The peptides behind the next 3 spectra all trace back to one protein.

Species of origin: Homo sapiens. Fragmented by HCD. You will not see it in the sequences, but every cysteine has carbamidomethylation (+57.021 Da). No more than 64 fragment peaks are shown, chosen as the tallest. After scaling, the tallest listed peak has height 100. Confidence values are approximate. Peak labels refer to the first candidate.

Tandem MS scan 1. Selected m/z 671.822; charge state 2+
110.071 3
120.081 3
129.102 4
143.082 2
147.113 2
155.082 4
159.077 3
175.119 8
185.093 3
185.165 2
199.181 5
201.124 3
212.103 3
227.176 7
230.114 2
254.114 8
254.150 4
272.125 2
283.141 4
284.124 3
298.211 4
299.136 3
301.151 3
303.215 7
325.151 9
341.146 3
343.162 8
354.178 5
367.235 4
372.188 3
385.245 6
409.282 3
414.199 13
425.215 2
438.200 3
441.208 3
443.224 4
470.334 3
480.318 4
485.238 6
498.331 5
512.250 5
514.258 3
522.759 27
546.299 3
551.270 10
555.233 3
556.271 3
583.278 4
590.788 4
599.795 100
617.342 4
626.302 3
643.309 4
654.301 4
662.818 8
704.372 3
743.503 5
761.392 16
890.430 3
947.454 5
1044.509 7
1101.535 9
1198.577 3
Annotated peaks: 155.082 -> int PG, 159.077 -> int SA, 175.119 -> y1, 185.093 -> int SP, 212.103 -> int GPG, 284.124 -> int PGE, 299.136 -> b4, 303.215 -> y2, 341.146 -> int GPGE, 372.188 -> int GGEK, 438.200 -> int PGPGE, 522.759 -> y11 2+, 546.299 -> y5, 551.270 -> y12 2+, 590.788 -> y13-H2O 2+, 599.795 -> y13 2+, 617.342 -> y6, 643.309 -> y14 2+, 662.818 -> parent-H2O 2+, 704.372 -> y7, 761.392 -> y8, 890.430 -> y9, 947.454 -> y10, 1044.509 -> y11, 1101.535 -> y12, 1198.577 -> y13
Rank 1: GSPGPGEGSAGGEKR (confidence 99%)

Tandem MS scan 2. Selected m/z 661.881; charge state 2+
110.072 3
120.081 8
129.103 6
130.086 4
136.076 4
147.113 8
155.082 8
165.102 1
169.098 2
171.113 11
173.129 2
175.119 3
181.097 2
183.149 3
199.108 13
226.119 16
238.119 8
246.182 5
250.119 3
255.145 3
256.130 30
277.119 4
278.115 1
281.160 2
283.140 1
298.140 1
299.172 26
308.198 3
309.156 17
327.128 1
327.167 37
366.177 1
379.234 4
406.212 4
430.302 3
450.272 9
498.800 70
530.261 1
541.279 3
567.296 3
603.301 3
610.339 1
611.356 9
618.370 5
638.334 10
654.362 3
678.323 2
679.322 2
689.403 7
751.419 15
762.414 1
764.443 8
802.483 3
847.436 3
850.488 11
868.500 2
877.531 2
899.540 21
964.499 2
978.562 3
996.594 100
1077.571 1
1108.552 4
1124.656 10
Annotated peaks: 129.103 -> y1-H2O, 130.086 -> y1-NH3, 147.113 -> y1, 155.082 -> int PG, 169.098 -> int AP, 171.113 -> a2, 181.097 -> b2-H2O, 199.108 -> b2, 226.119 -> int PGA, 238.119 -> b3-H2O, 246.182 -> y2, 256.130 -> b3, 299.172 -> a4, 308.198 -> int PPL, 309.156 -> b4-H2O, 327.167 -> b4, 379.234 -> int APPL, 406.212 -> b5-H2O, 430.302 -> y4, 450.272 -> y9 2+, 498.800 -> y10 2+, 541.279 -> int PLAGMA, 567.296 -> int PPLAGM, 611.356 -> y13 2+, 618.370 -> y6, 689.403 -> y7, 762.414 -> b9, 802.483 -> y8, 899.540 -> y9, 964.499 -> b11, 996.594 -> y10, 1077.571 -> b12, 1124.656 -> y12
Rank 1: TPGAPPLAGMAIVK (confidence 99%)

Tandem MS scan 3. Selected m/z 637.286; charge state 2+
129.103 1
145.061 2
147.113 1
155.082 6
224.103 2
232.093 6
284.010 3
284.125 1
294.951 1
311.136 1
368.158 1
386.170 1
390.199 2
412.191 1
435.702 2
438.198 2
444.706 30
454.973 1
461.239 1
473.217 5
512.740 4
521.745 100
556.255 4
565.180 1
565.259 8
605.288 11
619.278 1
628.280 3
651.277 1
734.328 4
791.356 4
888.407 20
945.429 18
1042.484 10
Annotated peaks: 129.103 -> y1-H2O, 145.061 -> b2, 147.113 -> y1, 155.082 -> int PG, 232.093 -> b3, 284.125 -> int PGE, 311.136 -> b4-H2O, 368.158 -> b5-H2O, 386.170 -> b5, 390.199 -> y4, 435.702 -> y10-H2O 2+, 438.198 -> int PGPGE, 444.706 -> y10 2+, 461.239 -> y5, 473.217 -> y11 2+, 512.740 -> y12-H2O 2+, 521.745 -> y12 2+, 556.255 -> y13-H2O 2+, 565.259 -> y13 2+, 605.288 -> y7, 628.280 -> parent-H2O 2+, 651.277 -> b8-H2O, 734.328 -> y8, 791.356 -> y9, 888.407 -> y10, 945.429 -> y11, 1042.484 -> y12
Rank 1: SGSPGPGEGSAGGEK (confidence 99%)

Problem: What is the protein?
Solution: Transcription intermediary factor 1-beta (TRIM28, Q13263).

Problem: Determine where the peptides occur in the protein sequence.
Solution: SGSPGPGEGSAGGEK (17-31), GSPGPGEGSAGGEKR (18-32), TPGAPPLAGMAIVK (541-554).

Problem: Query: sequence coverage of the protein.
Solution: Coverage = 30/835 residues = 4%.